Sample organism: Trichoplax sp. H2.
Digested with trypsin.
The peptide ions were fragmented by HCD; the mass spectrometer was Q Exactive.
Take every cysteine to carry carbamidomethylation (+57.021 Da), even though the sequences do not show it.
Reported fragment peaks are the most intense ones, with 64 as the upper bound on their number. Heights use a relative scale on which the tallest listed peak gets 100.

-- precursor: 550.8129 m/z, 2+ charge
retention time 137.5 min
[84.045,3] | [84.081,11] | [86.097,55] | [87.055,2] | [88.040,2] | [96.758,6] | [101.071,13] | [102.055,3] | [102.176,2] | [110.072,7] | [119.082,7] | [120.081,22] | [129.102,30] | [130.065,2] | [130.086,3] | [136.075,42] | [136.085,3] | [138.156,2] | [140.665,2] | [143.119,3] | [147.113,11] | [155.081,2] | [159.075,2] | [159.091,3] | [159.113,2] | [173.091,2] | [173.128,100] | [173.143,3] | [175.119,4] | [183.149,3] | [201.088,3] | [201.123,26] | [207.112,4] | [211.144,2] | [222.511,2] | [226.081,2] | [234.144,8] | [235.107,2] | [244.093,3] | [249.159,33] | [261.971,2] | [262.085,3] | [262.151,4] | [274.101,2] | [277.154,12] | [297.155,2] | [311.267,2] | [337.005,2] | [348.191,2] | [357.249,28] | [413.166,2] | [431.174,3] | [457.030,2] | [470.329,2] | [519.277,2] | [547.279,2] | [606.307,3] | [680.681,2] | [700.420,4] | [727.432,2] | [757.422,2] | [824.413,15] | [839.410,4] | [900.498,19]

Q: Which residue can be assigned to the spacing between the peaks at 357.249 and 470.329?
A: Peak-to-peak difference 113.080; matches leucine or isoleucine (L/I), residue mass 113.084.

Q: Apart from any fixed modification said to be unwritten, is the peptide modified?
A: None.

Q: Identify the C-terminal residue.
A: Lysine (K).

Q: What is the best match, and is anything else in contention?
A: TVAETEIPLK
ID confidence: confident

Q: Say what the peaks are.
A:
173.13  a2
86.10  L/I immonium
129.10  y1-H2O
357.25  y3
201.12  b2
900.50  y8
84.08  K-NH3 immonium
147.11  y1
700.42  y6
84.05  E-H2O immonium
130.09  y1-NH3
431.17  internal AETE
201.09  internal AE
183.15  internal IP-CO
102.06  E immonium
211.14  internal IP
173.09  internal AE-CO
470.33  y4

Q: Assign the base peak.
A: The ion at m/z 173.128 is a2, corresponding to the first 2 residues (TV), charge 1+, minus CO.